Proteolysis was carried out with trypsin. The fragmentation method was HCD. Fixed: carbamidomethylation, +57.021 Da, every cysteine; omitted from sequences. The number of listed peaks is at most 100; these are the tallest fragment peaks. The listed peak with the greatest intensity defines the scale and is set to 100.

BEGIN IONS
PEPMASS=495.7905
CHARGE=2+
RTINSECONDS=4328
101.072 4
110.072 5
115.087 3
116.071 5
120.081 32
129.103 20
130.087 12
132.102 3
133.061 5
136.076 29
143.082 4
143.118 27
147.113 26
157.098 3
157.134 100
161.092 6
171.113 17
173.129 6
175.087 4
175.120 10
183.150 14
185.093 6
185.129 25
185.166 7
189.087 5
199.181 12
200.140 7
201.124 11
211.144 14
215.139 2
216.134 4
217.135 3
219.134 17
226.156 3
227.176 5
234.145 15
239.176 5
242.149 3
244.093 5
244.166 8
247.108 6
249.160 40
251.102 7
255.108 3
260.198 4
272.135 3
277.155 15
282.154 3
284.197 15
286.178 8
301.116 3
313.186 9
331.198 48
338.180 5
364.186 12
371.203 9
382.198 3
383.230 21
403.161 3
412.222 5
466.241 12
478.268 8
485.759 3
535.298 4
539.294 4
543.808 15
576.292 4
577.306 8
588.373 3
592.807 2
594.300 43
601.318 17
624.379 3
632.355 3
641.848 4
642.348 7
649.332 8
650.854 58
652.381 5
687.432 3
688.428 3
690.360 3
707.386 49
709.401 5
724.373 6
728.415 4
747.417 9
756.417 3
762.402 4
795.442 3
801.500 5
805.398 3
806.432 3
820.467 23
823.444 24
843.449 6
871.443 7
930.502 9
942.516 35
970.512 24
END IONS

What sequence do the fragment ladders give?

The uncharged mass of the precursor at m/z 495.7905 (2+) is 989.566 Da.

The y ions, taken from the C-terminus, build up from water plus a proton (19.018):
y1 175.120: +156.102 = R
y2 338.180: +163.060 = Y
y3 466.241: +128.061 = Q
y4 594.300: +128.059 = Q
y5 707.386: +113.086 = L/I
y6 820.467: +113.081 = L/I
MH+ minus the last y ion: 170.11 = possibly A + V, or G + L/I

b series, read from the N-terminus, starting from a proton (1.007):
b2 171.113: +170.106 = possibly A + V, or G + L/I
b3 284.197: +113.084 = L/I

These steps get as far as (170.106 Da)LLQQYR, leaving the gaps open. Leu and Ile weigh the same, so both are written L.

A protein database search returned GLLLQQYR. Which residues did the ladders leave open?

- GL: calculated 170.106, observed 170.106
The whole peptide comes to 989.566 Da, against 989.566 measured.

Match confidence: confident, 99%
Peaks accounted for: y1 (175.120); y2 (338.180); y3 (466.241); y4 (594.300); y5 (707.386); y6 (820.467); b2 (171.113); b3 (284.197); y4-H2O (576.292); y5-NH3 (690.360); a2 (143.118); Q immonium (101.072); Y immonium (136.076)